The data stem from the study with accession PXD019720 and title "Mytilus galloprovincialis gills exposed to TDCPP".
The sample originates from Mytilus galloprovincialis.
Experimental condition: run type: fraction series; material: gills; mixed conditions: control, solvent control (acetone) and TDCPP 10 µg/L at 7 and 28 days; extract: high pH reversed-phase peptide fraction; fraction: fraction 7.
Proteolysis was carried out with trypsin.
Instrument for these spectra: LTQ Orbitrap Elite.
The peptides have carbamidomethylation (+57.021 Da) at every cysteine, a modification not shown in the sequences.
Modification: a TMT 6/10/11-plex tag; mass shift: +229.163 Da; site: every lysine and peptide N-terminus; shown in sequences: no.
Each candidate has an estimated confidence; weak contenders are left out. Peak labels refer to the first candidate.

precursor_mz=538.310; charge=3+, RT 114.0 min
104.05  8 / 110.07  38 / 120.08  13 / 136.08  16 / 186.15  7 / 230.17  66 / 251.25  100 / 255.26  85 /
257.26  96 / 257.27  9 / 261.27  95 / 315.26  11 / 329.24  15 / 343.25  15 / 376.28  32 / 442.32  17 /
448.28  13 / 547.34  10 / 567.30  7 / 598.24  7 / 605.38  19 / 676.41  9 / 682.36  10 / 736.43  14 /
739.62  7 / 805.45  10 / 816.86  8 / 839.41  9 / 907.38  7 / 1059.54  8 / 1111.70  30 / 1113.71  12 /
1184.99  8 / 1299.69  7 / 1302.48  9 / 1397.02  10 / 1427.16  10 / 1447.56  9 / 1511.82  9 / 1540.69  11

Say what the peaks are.
y1 +K at 376.28, y4 +NSV at 676.41, b1 +V at 329.24, b2 +L at 442.32, b3 +Y at 605.38, b4 +M at 736.43, b5-H2O at 805.45, Imm-M at 104.05, Imm-Y at 136.08, whole tag at 230.17

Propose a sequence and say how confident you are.
VLYMSNNSVK
Confidence: 0.99

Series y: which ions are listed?
y1 and y4.